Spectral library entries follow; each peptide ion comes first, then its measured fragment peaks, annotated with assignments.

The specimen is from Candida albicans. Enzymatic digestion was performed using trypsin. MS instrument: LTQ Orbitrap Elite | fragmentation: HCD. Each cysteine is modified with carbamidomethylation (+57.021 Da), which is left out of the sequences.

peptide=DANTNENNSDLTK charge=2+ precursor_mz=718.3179
110.072 9
129.103 16 y1-18
130.087 11 y1-17
147.114 18 y1
159.077 42 a2
171.077 8
175.120 30
186.088 11
187.072 28 b2
198.089 7
216.099 13
248.162 27 y2
254.825 8
262.152 40
288.119 7
299.073 10
301.115 8 b3
333.188 10
352.098 11
361.185 12
361.247 14 y3
380.192 7
384.154 8 b4-18
402.162 7 b4
476.273 6 y4
508.286 8
563.306 9 y5
609.214 17
616.780 7 y11-17^2
621.161 6
628.231 7 b6-17
631.224 100
643.140 10
643.247 9
646.779 9
650.294 6
655.297 30
662.157 6
663.753 10
664.259 11
675.244 11
677.346 9 y6
694.749 8
695.254 23
699.337 13
700.300 18
701.293 32
702.763 5
708.327 15
708.829 17
709.318 11 precursor-18^2
728.342 18
751.328 8
772.378 5
773.371 6 y7-18
791.394 18 y7
902.424 6 y8-18
903.416 7 y8-17
920.443 15 y8
921.429 6
930.409 17
1034.486 20 y9
1135.512 9 y10
1172.511 24
Probability correct: 0.90

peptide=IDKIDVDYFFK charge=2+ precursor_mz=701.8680
101.072 12
102.056 7
110.072 16
120.082 100 imm. F
129.103 59 y1-18
130.087 18 y1-17
133.044 11
136.077 88 imm. Y
143.119 36
146.061 6
147.114 32 y1
155.082 6
157.134 13
159.093 13
171.114 14
173.057 12
173.130 7
175.120 14
183.114 8
185.093 7
185.130 19
185.166 18
197.130 7
201.125 43 a2
213.088 7
213.161 11
221.130 14
226.120 10
228.136 5
229.119 27 b2
233.094 10
233.166 16
235.108 9
244.095 7
244.131 10
246.128 6
249.125 16
250.120 42
254.152 8
260.198 9
263.104 11
272.162 8
277.120 6
278.115 13
279.096 6
284.199 7
292.130 5
294.183 13 y2
414.274 8
430.270 7
441.179 7
444.284 23
583.336 6
591.358 10
720.398 6
789.420 8
833.485 8
908.479 8
933.444 9 y7
956.455 26
1046.527 6 y8
1055.529 8
1077.544 7
1108.593 7
Probability correct: 0.99

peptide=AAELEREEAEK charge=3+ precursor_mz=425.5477
102.056 58 imm. E
110.072 12
112.088 3 imm. R-17
115.088 100 a2
129.103 62 y1-18
130.087 61 y1-17
136.076 17
143.082 53 b2
147.114 63 y1
155.082 6
173.093 21 int(AE-28)
175.120 4
197.130 12
201.088 18 int(AE)
215.140 16 int(EL-28)
225.124 4 int(EL-18)
240.136 13
243.135 5 int(EL)
258.146 24 y2-18
269.126 4
272.126 4 b3
276.157 10 y2
347.195 13 y3
381.195 4 y6^2
415.200 4
445.717 8 y7^2
458.227 4 y4-18
476.237 4 y4
502.260 33 y8^2
510.271 4
528.281 4 int(ELER)
544.239 4 int(EREE)
557.776 18 y9-18^2
566.781 48 y9^2
584.287 4
602.299 38 y10^2
615.278 5
629.329 6
639.314 6
657.327 11
700.367 4
728.364 9
744.337 5
758.364 5
761.383 5 y6
768.357 9
786.368 16
828.422 4
829.413 16
839.394 7
857.404 34
875.417 4
890.426 7 y7
900.439 4
928.439 11 b8
940.444 5
958.451 12
968.436 7
986.453 20
1003.501 8
1004.474 7
1029.490 7
1057.484 12
1075.491 3
Probability correct: 0.99